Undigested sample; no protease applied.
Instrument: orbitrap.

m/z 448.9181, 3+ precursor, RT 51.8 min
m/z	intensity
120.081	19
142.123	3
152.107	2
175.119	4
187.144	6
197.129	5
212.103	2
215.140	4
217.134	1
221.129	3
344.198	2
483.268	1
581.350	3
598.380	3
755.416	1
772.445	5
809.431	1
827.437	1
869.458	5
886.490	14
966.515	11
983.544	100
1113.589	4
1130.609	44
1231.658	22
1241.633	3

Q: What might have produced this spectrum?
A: LTFPNSSPGLRR (very strong)

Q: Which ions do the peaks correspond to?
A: 175.12 = y1; 598.38 = y5; 772.45 = y7; 886.49 = y8; 983.54 = y9; 1130.61 = y10; 1231.66 = y11; 215.14 = b2; 581.35 = y5-NH3; 755.42 = y7-NH3; 869.46 = y8-NH3; 966.52 = y9-NH3; 483.27 = y9-H2O++; 1113.59 = y10-NH3; 197.13 = b2-H2O; 344.20 = b3-H2O; 187.14 = a2; 212.10 = internal-PN; 120.08 = immonium F

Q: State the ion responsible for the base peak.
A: At m/z 983.544 the ion is y9, which denotes the last 9 residues (PNSSPGLRR), charge 1+.

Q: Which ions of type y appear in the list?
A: y1, y5, y7, y8, y9, y10 and y11.